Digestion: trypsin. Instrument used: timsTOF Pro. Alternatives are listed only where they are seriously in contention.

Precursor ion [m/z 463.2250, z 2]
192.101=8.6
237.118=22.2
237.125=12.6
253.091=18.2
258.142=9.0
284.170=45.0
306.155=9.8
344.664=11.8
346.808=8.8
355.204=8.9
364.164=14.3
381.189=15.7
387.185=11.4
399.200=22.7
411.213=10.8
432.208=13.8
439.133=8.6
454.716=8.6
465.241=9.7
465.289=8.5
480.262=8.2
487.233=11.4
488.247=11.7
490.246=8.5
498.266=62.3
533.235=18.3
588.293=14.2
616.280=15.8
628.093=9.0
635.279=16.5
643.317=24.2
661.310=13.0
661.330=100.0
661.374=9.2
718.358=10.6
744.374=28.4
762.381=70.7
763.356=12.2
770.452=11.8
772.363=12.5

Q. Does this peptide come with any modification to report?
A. Modifications to report: none.

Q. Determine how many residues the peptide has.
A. 7 amino acid residues.

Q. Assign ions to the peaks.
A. a2 = 237.13, internal-DH = 253.09, y2 = 284.17, y3-H2O = 381.19, y3 = 399.20, prec-NH3^2 = 454.72, y4-H2O = 480.26, y4 = 498.27, y5-H2O = 643.32, y5 = 661.33, y6-H2O = 744.37, y6 = 762.38

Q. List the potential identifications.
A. YTYVDHK
P(correct): 99%

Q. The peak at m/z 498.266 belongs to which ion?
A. The ion y4 gives the peak at m/z 498.266; it corresponds to the last 4 residues (VDHK), charge 1+.

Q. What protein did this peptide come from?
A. Succinate dehydrogenase flavoprotein subunit (sdhA, Q57AZ4), residues 16 to 22.

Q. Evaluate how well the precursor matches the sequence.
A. The m/z should be 463.2243 in theory, so the error is +1.4 ppm.

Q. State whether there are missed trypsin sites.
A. None.